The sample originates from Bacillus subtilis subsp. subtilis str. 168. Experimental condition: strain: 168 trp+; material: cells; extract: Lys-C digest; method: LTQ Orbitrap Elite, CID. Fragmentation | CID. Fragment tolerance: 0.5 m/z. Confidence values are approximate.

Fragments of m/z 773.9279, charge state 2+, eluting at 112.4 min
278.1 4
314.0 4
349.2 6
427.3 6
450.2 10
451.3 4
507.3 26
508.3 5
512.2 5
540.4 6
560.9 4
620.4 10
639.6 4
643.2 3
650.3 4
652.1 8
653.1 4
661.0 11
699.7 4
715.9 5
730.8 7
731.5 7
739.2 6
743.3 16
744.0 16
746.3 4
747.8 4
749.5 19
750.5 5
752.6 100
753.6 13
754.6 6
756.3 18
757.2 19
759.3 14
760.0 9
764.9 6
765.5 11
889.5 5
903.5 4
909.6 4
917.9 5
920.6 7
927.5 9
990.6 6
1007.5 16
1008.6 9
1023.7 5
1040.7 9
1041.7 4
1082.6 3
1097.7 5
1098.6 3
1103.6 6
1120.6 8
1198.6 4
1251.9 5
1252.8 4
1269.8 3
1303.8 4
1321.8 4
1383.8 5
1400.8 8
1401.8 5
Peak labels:
278.1 y2 +MK
349.2 y3 +A
450.2 y4 +T
507.3 y5 +G
620.4 y6 +L
749.5 y7 +E
920.6 y8 +K(carb)
1007.5 y9 +S
1120.6 y10 +L
560.9 y10^2
661.0 y12^2 +AE
427.3 b4
540.4 b5 +L
927.5 b8 +SK(carb)E
1040.7 b9 +L
1097.7 b10 +G
1198.6 b11 +T
1269.8 b12 +A
1400.8 b13 +M
731.5 y7-H2O
903.5 y8-NH3
990.6 y9-NH3
1103.6 y10-NH3
909.6 b8-H2O
1023.7 b9-NH3
1383.8 b13-NH3
451.3 y4+i
508.3 y5+i
750.5 y7+i
1008.6 y9+i
1041.7 b9+i
1098.6 b10+i
1401.8 b13+i
Assignment: LIAELSK(carb)ELGTAMK (prob. 90%)
PTMs: carbamylation on K7
Molecular formula: C67H119N17O22S
Calculated monoisotopic mass: 1545.8436 Da
Cleavages seen: 11 of 13
Protein match: Pyridoxal 5'-phosphate synthase subunit PdxS (pdxS, P37527)
Residues: 263-276